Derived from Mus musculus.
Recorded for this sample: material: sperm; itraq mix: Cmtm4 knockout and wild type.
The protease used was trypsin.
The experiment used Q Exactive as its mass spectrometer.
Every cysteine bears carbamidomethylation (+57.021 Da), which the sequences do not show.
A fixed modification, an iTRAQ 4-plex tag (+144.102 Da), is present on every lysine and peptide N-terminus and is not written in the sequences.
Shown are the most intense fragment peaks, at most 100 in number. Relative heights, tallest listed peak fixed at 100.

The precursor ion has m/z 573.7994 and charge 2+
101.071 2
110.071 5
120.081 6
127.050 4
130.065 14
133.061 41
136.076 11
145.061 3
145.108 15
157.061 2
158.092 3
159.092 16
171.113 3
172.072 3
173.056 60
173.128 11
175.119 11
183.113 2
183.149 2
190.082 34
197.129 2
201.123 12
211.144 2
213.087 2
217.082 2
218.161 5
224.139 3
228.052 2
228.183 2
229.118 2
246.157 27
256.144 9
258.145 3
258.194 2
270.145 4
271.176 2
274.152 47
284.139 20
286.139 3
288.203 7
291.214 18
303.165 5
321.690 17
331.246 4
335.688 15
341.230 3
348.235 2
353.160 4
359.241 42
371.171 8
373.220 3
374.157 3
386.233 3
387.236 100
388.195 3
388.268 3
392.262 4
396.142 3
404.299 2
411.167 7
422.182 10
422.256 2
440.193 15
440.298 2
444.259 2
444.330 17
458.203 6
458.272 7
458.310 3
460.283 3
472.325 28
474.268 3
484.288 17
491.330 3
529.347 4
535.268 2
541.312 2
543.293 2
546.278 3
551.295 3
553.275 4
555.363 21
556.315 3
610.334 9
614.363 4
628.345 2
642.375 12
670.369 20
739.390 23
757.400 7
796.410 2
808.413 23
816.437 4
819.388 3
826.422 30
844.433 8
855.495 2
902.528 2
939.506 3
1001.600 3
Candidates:
* EIPWSSIGN [very strong, 99%]
Mods: only the fixed ones
Calculated monoisotopic mass: 1145.5839 Da
Matched intensity: 61%
Cleavages seen: 8 of 8
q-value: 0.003
Protein: Glyceraldehyde-3-phosphate dehydrogenase, testis-specific (Gapdhs, Q64467)
Protein's organism: Mus musculus
Precursor neutral mass: 1145.584 Da
Order not shown by the fragments: none
Fragment matches: y1+ = 133.061 | y2+ = 190.082 | y3+ = 303.165 | b1+ = 274.152 | b2+ = 387.236 | b3+ = 484.288 | b4+ = 670.369 | b5+ = 757.400 | b6+ = 844.433 | y2-H2O+ = 172.072 | y2-NH3+ = 173.056 | y3-NH3+ = 286.139 | b5-H2O+ = 739.390 | b6-H2O+ = 826.422 | b7-H2O+ = 939.506 | a1+ = 246.157 | a2+ = 359.241 | a4+ = 642.375 | a6+ = 816.437 | IG internal = 171.113 | SI-CO internal = 173.128 | SI-H2O internal = 183.113 | IP-CO internal = 183.149 | SI internal = 201.123 | IP internal = 211.144 | PW-CO internal = 256.144 | SIG internal = 258.145 | PW internal = 284.139 | PWS-H2O internal = 353.160 | PWS internal = 371.171 | PWSS internal = 458.203 | imm. W = 159.092 | tag ion = 145.108